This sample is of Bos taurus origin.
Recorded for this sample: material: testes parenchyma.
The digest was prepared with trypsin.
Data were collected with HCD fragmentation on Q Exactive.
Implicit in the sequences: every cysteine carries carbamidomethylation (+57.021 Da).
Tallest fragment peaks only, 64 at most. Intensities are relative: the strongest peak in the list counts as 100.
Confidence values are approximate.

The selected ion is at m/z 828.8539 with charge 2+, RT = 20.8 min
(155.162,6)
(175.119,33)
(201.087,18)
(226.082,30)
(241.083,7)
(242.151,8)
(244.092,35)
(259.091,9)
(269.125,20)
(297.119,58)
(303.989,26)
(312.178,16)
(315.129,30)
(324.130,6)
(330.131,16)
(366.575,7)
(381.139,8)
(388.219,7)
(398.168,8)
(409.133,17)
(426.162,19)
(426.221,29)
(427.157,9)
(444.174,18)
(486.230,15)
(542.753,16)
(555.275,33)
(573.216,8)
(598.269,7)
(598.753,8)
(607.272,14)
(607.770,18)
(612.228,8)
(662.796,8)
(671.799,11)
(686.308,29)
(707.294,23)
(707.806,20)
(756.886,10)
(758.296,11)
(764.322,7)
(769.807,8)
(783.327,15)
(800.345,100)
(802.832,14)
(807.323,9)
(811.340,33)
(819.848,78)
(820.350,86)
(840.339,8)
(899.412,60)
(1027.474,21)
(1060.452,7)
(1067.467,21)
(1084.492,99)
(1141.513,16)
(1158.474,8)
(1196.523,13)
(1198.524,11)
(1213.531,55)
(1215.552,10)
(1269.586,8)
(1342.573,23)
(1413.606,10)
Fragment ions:
175.119	y1
201.087	internal AE
226.082	b2-H2O
241.083	internal EE-H2O
244.092	b2
259.091	internal EE
297.119	b3-H2O
312.178	y2
315.129	b3
330.131	internal AEE
426.162	b4-H2O
426.221	y3
444.174	b4
542.753	y9++
573.216	b5
598.269	y10-H2O++
598.753	y10-NH3++
607.272	y10++
607.770	y10++ iso1
612.228	b6-H2O
662.796	y11-H2O++
671.799	y11++
686.308	y5
758.296	b7
764.322	y13++
783.327	y6-NH3
800.345	y6
819.848	precursor-H2O++
820.350	precursor-NH3++
840.339	b8-NH3
899.412	y7
1027.474	y8
1067.467	y9-NH3
1084.492	y9
1196.523	y10-NH3
1213.531	y10
1342.573	y11
1413.606	y12
Call: ENAEEGQVNMENHR
Estimated probability: 99%
Modifications: none | From protein: CD99 molecule (CD99, A0A3Q1NN33) | Position in protein: 159-172 | Species: Bos taurus | Precursor neutral mass: 1655.693 Da | Order not shown by the fragments: M10-E11